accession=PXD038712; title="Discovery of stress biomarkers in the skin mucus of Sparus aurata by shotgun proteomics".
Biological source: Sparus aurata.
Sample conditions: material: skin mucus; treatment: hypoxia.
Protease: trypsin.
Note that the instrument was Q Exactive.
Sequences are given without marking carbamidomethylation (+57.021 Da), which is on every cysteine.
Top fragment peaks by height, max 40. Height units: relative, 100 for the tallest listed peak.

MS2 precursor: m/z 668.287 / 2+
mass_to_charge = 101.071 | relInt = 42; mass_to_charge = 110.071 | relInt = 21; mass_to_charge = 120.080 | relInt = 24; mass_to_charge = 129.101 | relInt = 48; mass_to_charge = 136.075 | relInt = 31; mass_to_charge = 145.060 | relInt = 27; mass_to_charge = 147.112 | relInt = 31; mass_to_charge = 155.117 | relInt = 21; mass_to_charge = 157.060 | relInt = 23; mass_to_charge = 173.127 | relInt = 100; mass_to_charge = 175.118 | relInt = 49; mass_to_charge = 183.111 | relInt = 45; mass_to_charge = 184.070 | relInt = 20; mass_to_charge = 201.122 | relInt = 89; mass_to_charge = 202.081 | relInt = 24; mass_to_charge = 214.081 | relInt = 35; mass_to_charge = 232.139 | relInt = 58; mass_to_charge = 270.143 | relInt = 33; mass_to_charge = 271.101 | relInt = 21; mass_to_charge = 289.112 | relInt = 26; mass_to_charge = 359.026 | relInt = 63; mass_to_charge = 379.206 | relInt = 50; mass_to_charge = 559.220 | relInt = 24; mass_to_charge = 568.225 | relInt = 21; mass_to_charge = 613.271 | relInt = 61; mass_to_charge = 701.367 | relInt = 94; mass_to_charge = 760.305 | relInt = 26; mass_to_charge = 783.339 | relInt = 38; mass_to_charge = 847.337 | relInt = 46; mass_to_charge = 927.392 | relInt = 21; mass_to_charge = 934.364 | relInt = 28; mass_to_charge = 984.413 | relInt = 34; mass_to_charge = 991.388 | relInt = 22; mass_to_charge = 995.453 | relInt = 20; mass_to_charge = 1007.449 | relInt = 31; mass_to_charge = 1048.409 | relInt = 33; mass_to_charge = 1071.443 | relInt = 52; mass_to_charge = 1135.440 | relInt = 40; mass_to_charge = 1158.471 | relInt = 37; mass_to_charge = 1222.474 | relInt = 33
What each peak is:
- imm. F, 120.080
- int(SG), 145.060
- a2, 173.127
- y1, 175.118
- b2-H2O, 183.111
- int(SGG-H2O), 184.070
- b2, 201.122
- int(SGG), 202.081
- y2, 232.139
- b3-H2O, 270.143
- int(SSGG), 289.112
- y3, 379.206
- y11-H2O²⁺, 559.220
- y11²⁺, 568.225
- y5, 613.271
- y6, 760.305
- y7-CH4SO, 783.339
- y7, 847.337
- y9-CH4SO, 927.392
- y8, 934.364
- y10-CH4SO, 984.413
- y9, 991.388
- y10, 1048.409
- y11-CH4SO, 1071.443
- y11, 1135.440
- y12-CH4SO, 1158.471
- y12, 1222.474
Proposed peptide: ISSGGSSM[Oxidation]SM[Oxidation]FGR (secure, 99%)
Mods: oxidation on M8 and oxidation on M10
Intensity explained: 69%
Bonds covered: 11 of 12
From protein: Keratin, type I cytoskeletal 13-like (LOC115575999, A0A671WEC4)
Position in protein: 37-49
Protein's organism: Sparus aurata
Measured neutral mass: 1334.559 Da